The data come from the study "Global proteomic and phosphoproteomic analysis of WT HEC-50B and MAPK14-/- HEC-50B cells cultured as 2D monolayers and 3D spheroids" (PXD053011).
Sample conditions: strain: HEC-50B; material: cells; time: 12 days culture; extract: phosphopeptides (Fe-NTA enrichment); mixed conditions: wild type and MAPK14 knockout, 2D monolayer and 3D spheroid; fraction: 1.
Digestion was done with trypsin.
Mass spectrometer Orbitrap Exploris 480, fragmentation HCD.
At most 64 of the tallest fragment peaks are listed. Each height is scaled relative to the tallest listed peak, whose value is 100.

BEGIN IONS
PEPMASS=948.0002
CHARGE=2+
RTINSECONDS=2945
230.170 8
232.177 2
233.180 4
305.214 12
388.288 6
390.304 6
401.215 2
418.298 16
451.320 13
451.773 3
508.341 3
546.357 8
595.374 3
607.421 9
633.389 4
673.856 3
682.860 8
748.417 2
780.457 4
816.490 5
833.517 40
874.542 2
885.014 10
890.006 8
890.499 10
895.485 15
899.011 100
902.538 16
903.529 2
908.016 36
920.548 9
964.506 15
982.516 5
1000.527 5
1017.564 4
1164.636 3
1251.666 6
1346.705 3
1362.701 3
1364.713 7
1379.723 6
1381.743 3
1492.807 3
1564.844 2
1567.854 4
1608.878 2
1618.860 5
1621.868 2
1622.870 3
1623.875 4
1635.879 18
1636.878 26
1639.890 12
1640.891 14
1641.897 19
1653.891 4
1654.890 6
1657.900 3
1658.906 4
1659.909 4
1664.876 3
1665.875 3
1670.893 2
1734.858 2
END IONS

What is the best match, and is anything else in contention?
[TMTpro]-LQSFDS[Phospho]PERK[TMTpro] - 99%

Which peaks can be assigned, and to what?
305.214 (tag ion) | 390.304 (a1) | 418.298 (b1) | 451.320 (y1) | 451.773 (y5-H3PO4^2) | 546.357 (b2) | 607.421 (y2) | 633.389 (b3) | 673.856 (b9-H3PO4^2) | 780.457 (b4) | 816.490 (y4-NH3) | 833.517 (y4) | 895.485 (b5) | 899.011 (precursor-H3PO4^2) | 902.538 (y5-H3PO4) | 964.506 (b6-H3PO4) | 1017.564 (y6-H3PO4) | 1164.636 (y7-H3PO4) | 1251.666 (y8-H3PO4) | 1346.705 (b9-H3PO4) | 1379.723 (y9-H3PO4)